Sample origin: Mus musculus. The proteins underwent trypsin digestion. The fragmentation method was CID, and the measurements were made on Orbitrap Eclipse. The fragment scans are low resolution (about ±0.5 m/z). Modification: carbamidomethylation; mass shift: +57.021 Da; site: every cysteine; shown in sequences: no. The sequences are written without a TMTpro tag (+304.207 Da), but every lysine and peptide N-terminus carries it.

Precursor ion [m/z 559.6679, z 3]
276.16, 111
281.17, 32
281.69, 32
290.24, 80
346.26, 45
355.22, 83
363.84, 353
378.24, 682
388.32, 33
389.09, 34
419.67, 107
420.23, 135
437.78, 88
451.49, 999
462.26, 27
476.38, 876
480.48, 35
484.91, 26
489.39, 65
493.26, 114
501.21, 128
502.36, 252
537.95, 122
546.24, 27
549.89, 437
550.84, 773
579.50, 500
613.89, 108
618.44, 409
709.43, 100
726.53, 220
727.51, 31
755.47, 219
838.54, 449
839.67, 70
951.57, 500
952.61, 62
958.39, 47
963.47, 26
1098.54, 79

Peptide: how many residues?
It has 8 residues.

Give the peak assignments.
mz,ion
451.49,y1 +K
579.50,y2 +Q
290.24,y2^2
726.53,y3 +F
363.84,y3^2
484.91,y5^2 +EI
709.43,b3 +QIY
838.54,b4 +E
419.67,b4^2
951.57,b5 +I
476.38,b5^2
1098.54,b6 +F
549.89,b6^2
613.89,b7^2 or y7-H2O^2
727.51,y3 13C
952.61,b5 13C

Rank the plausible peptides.
QIYEIFQK (confidence 0.99)

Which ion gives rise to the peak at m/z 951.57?
The annotation at m/z 951.57 is b5, which stands for the first 5 residues (QIYEI), charge 1+.

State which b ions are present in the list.
b3, b4, b5 and b6.